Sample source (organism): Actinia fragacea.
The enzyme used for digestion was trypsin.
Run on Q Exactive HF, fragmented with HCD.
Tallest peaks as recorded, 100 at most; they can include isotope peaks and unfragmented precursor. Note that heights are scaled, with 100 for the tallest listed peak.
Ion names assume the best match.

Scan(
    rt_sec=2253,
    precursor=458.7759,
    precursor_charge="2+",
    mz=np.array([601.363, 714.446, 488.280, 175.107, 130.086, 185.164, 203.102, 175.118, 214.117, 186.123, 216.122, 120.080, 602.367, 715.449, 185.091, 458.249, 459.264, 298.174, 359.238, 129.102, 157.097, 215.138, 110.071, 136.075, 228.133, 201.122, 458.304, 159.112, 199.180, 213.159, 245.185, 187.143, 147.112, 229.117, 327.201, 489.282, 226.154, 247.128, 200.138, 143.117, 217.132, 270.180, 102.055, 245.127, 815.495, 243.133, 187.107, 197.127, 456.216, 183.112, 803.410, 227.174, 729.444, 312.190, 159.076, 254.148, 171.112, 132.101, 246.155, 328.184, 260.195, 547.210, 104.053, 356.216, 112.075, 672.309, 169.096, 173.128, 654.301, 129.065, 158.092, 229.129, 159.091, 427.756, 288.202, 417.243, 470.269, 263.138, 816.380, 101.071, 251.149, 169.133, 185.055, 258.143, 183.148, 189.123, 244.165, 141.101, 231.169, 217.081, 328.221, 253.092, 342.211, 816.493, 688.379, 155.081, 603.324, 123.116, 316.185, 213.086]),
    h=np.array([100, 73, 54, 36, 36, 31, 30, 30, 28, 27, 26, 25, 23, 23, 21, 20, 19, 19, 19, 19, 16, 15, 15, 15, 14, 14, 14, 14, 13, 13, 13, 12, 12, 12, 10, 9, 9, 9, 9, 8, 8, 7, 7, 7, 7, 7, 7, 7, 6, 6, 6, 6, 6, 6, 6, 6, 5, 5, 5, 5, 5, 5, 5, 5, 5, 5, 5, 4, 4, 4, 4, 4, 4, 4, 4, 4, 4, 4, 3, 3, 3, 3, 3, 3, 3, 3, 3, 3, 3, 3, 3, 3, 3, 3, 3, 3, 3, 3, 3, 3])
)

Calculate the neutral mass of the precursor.
915.537 Da. Working: subtract the proton mass 1.00728 from the m/z, then multiply by 2.

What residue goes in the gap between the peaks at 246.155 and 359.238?
The distance between the peaks is 113.083, which fits the residue mass of leucine or isoleucine (L/I), 113.084.

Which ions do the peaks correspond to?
{"102.055": "Imm-E", "158.092": "y1-NH3", "175.107": "a2", "175.118": "y1", "185.091": "b2-H2O", "203.102": "b2", "229.129": "y2-NH3", "246.155": "y2", "298.174": "b3-H2O", "316.185": "b3", "328.221": "internal TII", "342.211": "y3-NH3", "356.216": "internal IIE", "359.238": "y3", "470.269": "y4-H2O", "488.280": "y4", "489.282": "y4 13C", "601.363": "y5", "602.367": "y5 13C", "714.446": "y6", "715.449": "y6 13C", "815.495": "y7", "816.493": "y7 13C"}

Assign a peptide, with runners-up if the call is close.
1. TTIIELAR (98%)